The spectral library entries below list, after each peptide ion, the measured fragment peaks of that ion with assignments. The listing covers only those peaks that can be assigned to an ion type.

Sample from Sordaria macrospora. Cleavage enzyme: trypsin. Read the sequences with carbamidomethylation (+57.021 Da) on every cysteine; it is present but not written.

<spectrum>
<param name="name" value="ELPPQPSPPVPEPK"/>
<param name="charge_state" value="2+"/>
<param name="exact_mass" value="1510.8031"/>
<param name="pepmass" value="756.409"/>
<Mz>129.102 147.113 195.113 197.129 199.108 215.139 225.123 226.154 227.101 243.133 244.165 322.175 323.171 436.254 470.261 478.265 507.257 520.276 529.290 586.819 626.336 635.345 666.381 763.435 850.461 947.519 1058.560 1172.630 1269.685</Mz>
<height>6 2 2 2 2 6 1 5 3 6 35 2 17 1 19 2 4 3 3 4 1 100 1 15 3 41 4 19 5</height>
<label>"y1-H2O" "y1" "int PP" "int PV" "int PE-CO" "a2" "b2-H2O" "y2-H2O" "int PE" "b2" "y2" "b3-H2O" "int PPQ" "int LPPQ" "y4" "int PSPPV" "int PPQPS" "int PPVPE" "y10-H2O^2" "y11^2" "y12-H2O^2" "y12^2" "y6" "y7" "y8" "y9" "y10-NH3" "y11" "y12"</label>
</spectrum>
Reliability: secure, 99%

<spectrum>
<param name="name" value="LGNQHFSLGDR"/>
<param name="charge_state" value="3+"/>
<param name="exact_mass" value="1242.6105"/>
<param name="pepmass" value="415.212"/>
<Mz>86.094 101.071 110.071 120.081 143.118 158.093 171.113 175.119 285.132 347.167 437.187 460.248 547.286 557.262 565.769 694.355 831.407 941.457</Mz>
<height>100 6 27 17 2 2 3 16 2 6 2 3 13 4 7 24 8 8</height>
<label>"imm L/I" "imm Q" "imm H" "imm F" "a2" "y1-NH3" "b2" "y1" "int HF" "y3" "int GNQH" "y4" "y5" "y10-NH3^2" "y10^2" "y6" "y7" "y8-H2O"</label>
</spectrum>
Reliability: secure, 99%

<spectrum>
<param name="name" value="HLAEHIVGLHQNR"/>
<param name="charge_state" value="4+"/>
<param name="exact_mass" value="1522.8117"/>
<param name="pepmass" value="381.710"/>
<Mz>112.087 157.133 175.119 185.128 185.165 213.159 223.155 226.119 249.097 251.150 267.109 270.180 272.137 277.643 289.161 294.648 304.178 308.172 322.186 334.185 338.145 351.190 362.697 399.207 400.193 400.725 403.716 417.219 423.234 429.234 451.230 468.771 554.279 560.296 588.289 667.356 701.375 724.387 806.434 823.448 857.462</Mz>
<height>5 11 39 8 74 19 46 5 7 58 6 6 6 45 30 36 14 4 18 6 15 12 24 7 17 4 8 100 12 15 76 7 60 26 75 5 5 89 5 66 8</height>
<label>"imm R-NH3" "int LA-CO" "y1" "int LA" "int IV-CO" "int IV" "a2" "b4^2" "int EH-H2O" "b2" "int EH" "int IVG" "y2-NH3" "y4^2" "y2" "b5^2" "b3-H2O" "int GLH" "b3" "y5^2" "int AEH" "b6^2" "y6^2" "y3-H2O" "y3-NH3" "b7^2" "y7-NH3^2" "y3" "a4" "b8^2" "b4" "y8^2" "y4" "a5" "b5" "y5" "b6" "y6" "y7-NH3" "y7" "b8"</label>
</spectrum>
Reliability: secure, 99%

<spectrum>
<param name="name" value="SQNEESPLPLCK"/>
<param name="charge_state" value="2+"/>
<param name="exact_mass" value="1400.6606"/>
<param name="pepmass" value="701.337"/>
<Mz>101.071 102.056 129.102 130.086 147.113 183.149 198.088 199.072 211.145 216.097 217.081 226.083 244.093 298.175 307.143 313.116 330.141 371.174 373.136 420.227 442.152 459.184 499.269 517.280 588.224 727.418 796.440 814.450 867.386 943.484 1054.516 1072.533 1169.542 1186.584</Mz>
<height>2 3 8 5 9 4 2 7 4 38 5 5 10 2 30 3 7 10 3 5 3 6 3 100 2 33 3 27 2 18 4 11 4 32</height>
<label>"imm Q" "imm E" "y1-H2O" "y1-NH3" "y1" "int PL-CO" "b2-H2O" "b2-NH3" "int PL" "b2" "int ES" "int NE-H2O" "int NE" "int SPL" "y2" "b3-NH3" "b3" "int PLC" "int NEE" "y3" "b4-NH3" "b4" "y4-H2O" "y4" "b5" "y6" "y7-H2O" "y7" "b8-H2O" "y8" "y9-H2O" "y9" "y10-NH3" "y10"</label>
</spectrum>
Reliability: secure, 99%

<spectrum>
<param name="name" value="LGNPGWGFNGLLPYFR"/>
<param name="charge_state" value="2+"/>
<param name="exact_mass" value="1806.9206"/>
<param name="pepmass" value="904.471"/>
<Mz>136.076 155.081 159.092 171.113 175.119 285.155 341.161 422.200 582.306 608.276 695.385 865.491 979.525 1126.588 1183.625</Mz>
<height>35 7 25 9 11 6 9 9 100 11 35 19 45 23 80</height>
<label>"imm Y" "int PG" "imm W" "b2" "y1" "b3" "int PGW" "b5-NH3" "y4" "b6-NH3" "y5" "y7" "y8" "y9" "y10"</label>
</spectrum>
Reliability: secure, 99%